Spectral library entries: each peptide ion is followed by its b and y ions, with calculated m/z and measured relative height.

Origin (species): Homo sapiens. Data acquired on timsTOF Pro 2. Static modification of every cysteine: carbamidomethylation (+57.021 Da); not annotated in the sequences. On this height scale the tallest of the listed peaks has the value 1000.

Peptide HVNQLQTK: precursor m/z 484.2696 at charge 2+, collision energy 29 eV
picco 237.135: 697 (b2)
picco 351.178: 758 (b3)
picco 479.236: 1000 (b4)
picco 489.303: 909 (y4)
picco 592.320: 364 (b5)
picco 720.379: 758 (b6)
picco 731.405: 303 (y6)

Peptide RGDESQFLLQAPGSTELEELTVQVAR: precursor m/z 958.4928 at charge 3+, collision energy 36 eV
picco 246.156: 639 (y2)
picco 329.157: 392 (b3)
picco 345.224: 377 (y3)
picco 458.199: 277 (b4)
picco 467.225: 477 (b8²⁺)
picco 473.283: 338 (y4)
picco 523.767: 1000 (b9²⁺)
picco 572.352: 508 (y5)
picco 579.330: 400 (y10²⁺)
picco 587.796: 423 (b10²⁺)
picco 623.315: 400 (b11²⁺)
picco 673.290: 438 (b6)
picco 673.399: 577 (y6)
picco 743.868: 208 (b14²⁺)
picco 786.483: 254 (y7)
picco 794.392: 261 (b15²⁺)
picco 814.928: 369 (y15²⁺)
picco 820.358: 331 (b7)
picco 850.447: 446 (y16²⁺)
picco 858.913: 346 (b16²⁺)
picco 914.476: 492 (y17²⁺)
picco 915.455: 338 (b17²⁺)
picco 915.526: 338 (y8)
picco 933.442: 431 (b8)
picco 979.976: 338 (b18²⁺)
picco 1027.560: 300 (y19²⁺)
picco 1044.568: 169 (y9)
picco 1046.526: 323 (b9)
picco 1101.040: 362 (b20²⁺)
picco 1157.652: 161 (y10)
picco 1174.585: 108 (b10)
picco 1245.622: 92 (b11)
picco 1265.127: 92 (b23²⁺)
picco 1286.695: 269 (y11)
picco 1314.661: 192 (b24²⁺)

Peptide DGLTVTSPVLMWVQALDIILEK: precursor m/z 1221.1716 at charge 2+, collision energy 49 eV
picco 387.187: 266 (b4)
picco 389.239: 187 (y3)
picco 486.256: 1000 (b5)
picco 502.324: 266 (y4)
picco 587.304: 245 (b6)
picco 674.336: 374 (b7)
picco 730.435: 295 (y6)
picco 870.457: 237 (b9)
picco 1042.614: 158 (y9)
picco 1114.581: 324 (b11)
picco 1458.802: 72 (y12)

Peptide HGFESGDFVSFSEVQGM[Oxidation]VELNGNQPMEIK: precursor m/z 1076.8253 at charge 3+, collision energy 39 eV
picco 260.197: 667 (y2)
picco 389.239: 556 (y3)
picco 471.199: 361 (b4)
picco 488.712: 917 (b9²⁺)
picco 520.280: 819 (y4)
picco 558.231: 139 (b5)
picco 617.333: 1000 (y5)
picco 636.816: 611 (y11²⁺)
picco 649.278: 444 (b12²⁺)
picco 713.799: 139 (b13²⁺)
picco 730.279: 389 (b7)
picco 745.391: 167 (y6)
picco 759.868: 583 (y13²⁺)
picco 763.333: 750 (b14²⁺)
picco 788.379: 597 (y14²⁺)
picco 827.363: 778 (b15²⁺)
picco 852.408: 139 (y15²⁺)
picco 855.873: 903 (b16²⁺)
picco 859.434: 347 (y7)
picco 901.942: 444 (y16²⁺)
picco 916.456: 542 (y8)
picco 929.391: 625 (b17²⁺)
picco 976.416: 847 (b9)
picco 978.925: 792 (b18²⁺)
picco 1030.499: 667 (y9)
picco 1043.447: 792 (b19²⁺)
picco 1099.989: 653 (b20²⁺)
picco 1127.030: 500 (y20²⁺)
picco 1143.583: 333 (y10)
picco 1185.521: 153 (b22²⁺)
picco 1242.542: 181 (b23²⁺)
picco 1272.625: 139 (y11)
picco 1306.572: 500 (b24²⁺)

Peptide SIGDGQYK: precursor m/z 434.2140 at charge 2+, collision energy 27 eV
picco 258.145: 194 (b3)
picco 310.176: 698 (y2)
picco 373.172: 166 (b4)
picco 438.235: 353 (y3)
picco 495.256: 518 (y4)
picco 610.283: 166 (y5)
picco 667.305: 1000 (y6)
picco 780.389: 166 (y7)

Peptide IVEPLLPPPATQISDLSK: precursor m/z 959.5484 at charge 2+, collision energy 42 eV
picco 439.255: 278 (b4)
picco 552.339: 403 (b5)
picco 665.423: 1000 (b6)
picco 762.476: 583 (b7)
picco 891.478: 319 (y8)
picco 1156.621: 306 (y11)
picco 1253.674: 319 (y12)

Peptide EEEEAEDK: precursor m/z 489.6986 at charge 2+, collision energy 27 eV
picco 259.092: 839 (b2)
picco 262.140: 1000 (y2)
picco 391.182: 804 (y3)
picco 462.219: 893 (y4)
picco 588.215: 375 (b5)
picco 591.262: 554 (y5)
picco 720.305: 625 (y6)
picco 849.347: 679 (y7)

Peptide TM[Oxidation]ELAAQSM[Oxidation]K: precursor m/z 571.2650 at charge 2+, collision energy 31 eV
picco 249.090: 300 (b2)
picco 378.133: 489 (b3)
picco 381.180: 244 (y3)
picco 491.217: 522 (b4)
picco 509.239: 378 (y4)
picco 580.276: 322 (y5)
picco 633.291: 111 (b6)
picco 651.313: 1000 (y6)
picco 764.397: 389 (y7)
picco 893.440: 278 (y8)

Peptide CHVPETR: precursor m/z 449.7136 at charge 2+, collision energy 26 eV
picco 276.167: 179 (y2)
picco 298.097: 247 (b2)
picco 397.165: 335 (b3)
picco 405.209: 62 (y3)
picco 502.262: 1000 (y4)
picco 601.330: 306 (y5)
picco 623.261: 174 (b5)
picco 724.308: 35 (b6)
picco 738.389: 62 (y6)

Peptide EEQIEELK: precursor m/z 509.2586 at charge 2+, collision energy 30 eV
picco 259.092: 800 (b2)
picco 260.197: 467 (y2)
picco 389.239: 450 (y3)
picco 500.235: 167 (b4)
picco 518.282: 1000 (y4)
picco 629.278: 350 (b5)
picco 631.366: 200 (y5)
picco 759.425: 767 (y6)
picco 888.467: 883 (y7)

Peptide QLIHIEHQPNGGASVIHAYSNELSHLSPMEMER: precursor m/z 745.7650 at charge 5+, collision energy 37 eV
picco 242.150: 1000 (b2)
picco 355.234: 362 (b3)
picco 435.202: 159 (y3)
picco 436.243: 304 (b7²⁺)
picco 492.293: 536 (b4)
picco 500.272: 638 (b8²⁺)
picco 565.260: 319 (y9²⁺)
picco 605.377: 377 (b5)
picco 605.820: 536 (b10²⁺)
picco 608.776: 493 (y10²⁺)
picco 698.360: 696 (b13²⁺)
picco 741.876: 536 (b14²⁺)
picco 786.861: 493 (y13²⁺)
picco 791.410: 348 (b15²⁺)
picco 792.338: 681 (y6)
picco 830.377: 609 (y14²⁺)
picco 871.478: 348 (b7)
picco 879.370: 391 (y7)
picco 911.909: 420 (y15²⁺)
picco 992.454: 681 (y8)
picco 999.537: 420 (b8)
picco 1015.957: 319 (y17²⁺)
picco 1072.499: 304 (y18²⁺)
picco 1216.545: 145 (y10)
picco 1329.629: 319 (y11)

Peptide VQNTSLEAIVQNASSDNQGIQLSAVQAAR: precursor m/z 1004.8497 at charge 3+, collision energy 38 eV
picco 228.134: 307 (b2)
picco 246.156: 347 (y2)
picco 317.193: 400 (y3)
picco 342.177: 293 (b3)
picco 443.225: 380 (b4)
picco 445.252: 813 (y4)
picco 472.270: 433 (y9²⁺)
picco 530.257: 167 (b5)
picco 544.320: 1000 (y5)
picco 557.322: 267 (y11²⁺)
picco 615.357: 460 (y6)
picco 621.352: 307 (y12²⁺)
picco 643.341: 347 (b6)
picco 678.373: 253 (y13²⁺)
picco 702.389: 933 (y7)
picco 735.887: 167 (y14²⁺)
picco 772.384: 167 (b7)
picco 779.403: 80 (y15²⁺)
picco 815.473: 353 (y8)
picco 822.919: 360 (y16²⁺)
picco 843.421: 227 (b8)
picco 858.437: 333 (y17²⁺)
picco 915.459: 707 (y18²⁺)
picco 943.532: 73 (y9)
picco 956.505: 347 (b9)
picco 979.488: 646 (y19²⁺)
picco 1029.022: 220 (y20²⁺)
picco 1055.573: 73 (b10)
picco 1056.616: 153 (y10)
picco 1085.564: 80 (y21²⁺)
picco 1113.637: 73 (y11)
picco 1183.632: 240 (b11)
picco 1185.604: 320 (y23²⁺)
picco 1241.696: 67 (y12)
picco 1242.146: 267 (y24²⁺)
picco 1297.675: 273 (b12)
picco 1355.739: 87 (y13)